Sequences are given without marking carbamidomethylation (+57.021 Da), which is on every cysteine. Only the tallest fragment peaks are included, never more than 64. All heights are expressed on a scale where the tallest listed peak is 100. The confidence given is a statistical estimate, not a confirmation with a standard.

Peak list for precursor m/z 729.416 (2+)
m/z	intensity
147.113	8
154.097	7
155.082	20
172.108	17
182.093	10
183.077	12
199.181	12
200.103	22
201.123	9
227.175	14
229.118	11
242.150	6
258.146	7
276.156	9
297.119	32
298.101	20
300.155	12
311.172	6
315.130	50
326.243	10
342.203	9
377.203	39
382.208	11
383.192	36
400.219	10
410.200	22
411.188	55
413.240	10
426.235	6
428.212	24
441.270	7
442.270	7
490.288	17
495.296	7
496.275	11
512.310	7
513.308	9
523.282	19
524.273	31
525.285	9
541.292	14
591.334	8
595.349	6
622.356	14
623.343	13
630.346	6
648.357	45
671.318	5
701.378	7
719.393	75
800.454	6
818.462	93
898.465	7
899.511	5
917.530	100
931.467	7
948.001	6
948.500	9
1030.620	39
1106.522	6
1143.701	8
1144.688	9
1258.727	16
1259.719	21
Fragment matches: y1 at 147.113, y2 at 276.156, y3 at 377.203, y4 at 490.288, y5 at 591.334, y6 at 648.357, y7 at 719.393, y8 at 818.462, y9 at 917.530, y10 at 1030.620, y11 at 1143.701, y12 at 1258.727, b2 at 200.103, b3 at 315.130, b4 at 428.212, b5 at 541.292, y2-H2O at 258.146, y6-H2O at 630.346, y7-H2O at 701.378, y8-H2O at 800.454, y9-H2O at 899.511, b2-H2O at 182.093, b2-NH3 at 183.077, b3-H2O at 297.119, b3-NH3 at 298.101, b4-H2O at 410.200, b4-NH3 at 411.188, b5-H2O at 523.282, b5-NH3 at 524.273, b6-H2O at 622.356, b6-NH3 at 623.343, a2 at 172.108, a4 at 400.219, int. LL-CO at 199.181, int. DL-CO at 201.123, int. LL at 227.175, int. DL at 229.118, int. ADL at 300.155, int. LLV at 326.243, int. DLL at 342.203, int. ADLL at 413.240, int. DLLV at 441.270
Ranked matches:
* QADLLVVAGTITEK | 0.99
Modifications: none
Theoretical neutral mass: 1456.8137 Da
Matched intensity: 81%
Cleavages seen: 12 of 13
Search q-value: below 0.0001
From protein: NADH-quinone oxidoreductase subunit B (nuoB, Q6MIR4)

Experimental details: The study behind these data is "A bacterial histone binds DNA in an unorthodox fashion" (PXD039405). The sample: organism: Bdellovibrio bacteriovorus; material: cells; extract: whole cell extract; method: Q Exactive, HCD, 120 min gradient. Digestion enzyme: trypsin. Fragmentation: HCD.